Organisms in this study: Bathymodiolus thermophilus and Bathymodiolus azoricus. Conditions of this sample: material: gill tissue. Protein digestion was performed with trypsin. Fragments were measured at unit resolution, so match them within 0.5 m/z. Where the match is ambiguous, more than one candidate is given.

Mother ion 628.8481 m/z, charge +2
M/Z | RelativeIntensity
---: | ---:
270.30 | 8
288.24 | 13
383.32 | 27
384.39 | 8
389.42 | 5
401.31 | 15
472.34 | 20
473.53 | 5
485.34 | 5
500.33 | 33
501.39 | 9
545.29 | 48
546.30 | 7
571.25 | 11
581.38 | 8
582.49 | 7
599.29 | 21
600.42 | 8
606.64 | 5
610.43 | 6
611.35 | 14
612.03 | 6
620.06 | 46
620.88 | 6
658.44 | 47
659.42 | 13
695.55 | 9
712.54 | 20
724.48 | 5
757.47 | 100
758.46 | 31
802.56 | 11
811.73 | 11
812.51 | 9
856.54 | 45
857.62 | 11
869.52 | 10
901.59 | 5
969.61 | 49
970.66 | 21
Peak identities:
* 545.29 = y5
* 658.44 = y6 +I
* 757.47 = y7 +V
* 856.54 = y8 +V
* 969.61 = y9 +L
* 485.34 = y9²⁺
* 288.24 = b2 +WT
* 401.31 = b3 +L
* 500.33 = b4 +V
* 599.29 = b5 +V
* 712.54 = b6 +I
* 270.30 = b2-H2O
* 383.32 = b3-H2O
* 581.38 = b5-H2O
* 472.34 = a4
* 620.06 = precursor-H2O²⁺
* 384.39 = b3-H2O iso1
* 501.39 = b4 iso1
* 546.30 = y5 iso1
* 600.42 = b5 iso1
* 659.42 = y6 iso1
* 758.46 = y7 iso1
* 857.62 = y8 iso1
* 970.66 = y9 iso1
Suggested sequence: WTLVVIPDADK
Certainty: secure, 99%
Modifications: none
Chemical formula: C59H93N13O17
Monoisotopic mass: 1255.6812 Da
Precursor mass error: +0.3 ppm
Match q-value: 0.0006
Neutral mass: 1255.682 Da
Order not shown by the fragments: W1-T2, P7-K11